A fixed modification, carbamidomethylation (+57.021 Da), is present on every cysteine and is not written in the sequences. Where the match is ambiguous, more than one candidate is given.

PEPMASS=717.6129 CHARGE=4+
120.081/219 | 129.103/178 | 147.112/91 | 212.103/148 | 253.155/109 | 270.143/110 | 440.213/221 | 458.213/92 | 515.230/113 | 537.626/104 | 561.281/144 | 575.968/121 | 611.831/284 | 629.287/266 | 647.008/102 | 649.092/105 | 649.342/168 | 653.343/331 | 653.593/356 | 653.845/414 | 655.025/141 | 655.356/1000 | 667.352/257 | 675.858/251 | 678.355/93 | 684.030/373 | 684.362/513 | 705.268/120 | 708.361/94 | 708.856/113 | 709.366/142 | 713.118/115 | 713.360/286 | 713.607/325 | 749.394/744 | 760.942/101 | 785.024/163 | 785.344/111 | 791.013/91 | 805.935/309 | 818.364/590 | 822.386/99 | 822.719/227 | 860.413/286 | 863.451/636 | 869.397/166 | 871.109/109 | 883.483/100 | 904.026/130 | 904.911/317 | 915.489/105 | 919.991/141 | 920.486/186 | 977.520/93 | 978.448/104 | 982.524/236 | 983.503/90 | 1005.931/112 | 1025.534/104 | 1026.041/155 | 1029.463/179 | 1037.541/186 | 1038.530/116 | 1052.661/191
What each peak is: 147.112 = y1, 1037.541 = y10, 611.831 = y12(2+), 675.858 = y13(2+), 749.394 = y14(2+), 805.935 = y15(2+), 537.626 = y15(3+), 863.451 = y16(2+), 575.968 = y16(3+), 919.991 = y17(2+), 1025.534 = y19(2+), 684.030 = y19(3+), 653.343 = y23(4+), 705.268 = b5, 818.364 = b6, 458.213 = b7(2+), 1029.463 = b8, 515.230 = b8(2+), 629.287 = b10(2+), 860.413 = b22(3+), 129.103 = y1-18, 667.352 = y13-17(2+), 713.118 = precursor-18(4+), 713.360 = precursor-17(4+), 212.103 = int. PN, 440.213 = int. PNLD, 561.281 = int. HYFL, 120.081 = F immonium, 653.593 = y23(4+) 13C, 653.845 = y23(4+) 13C2, 684.362 = y19(3+) 13C, 713.607 = precursor-17(4+) 13C, 920.486 = y17(2+) 13C, 1026.041 = y19(2+) 13C
Proposed peptide: CPHYFLPNLDLFQGKPHSALENAAK
Estimated confidence: 99%
Mods: only the fixed ones
Molecular formula: C131H195N35O36S
Monoisotopic mass: 2866.4225 Da
Observed mass: 2866.422 Da
Order not shown by the fragments: C1-P2, H3-F5, G14-K15, P16-N22

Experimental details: Sample conditions: run type: standard. These are HCD spectra. Source: synthetic peptides.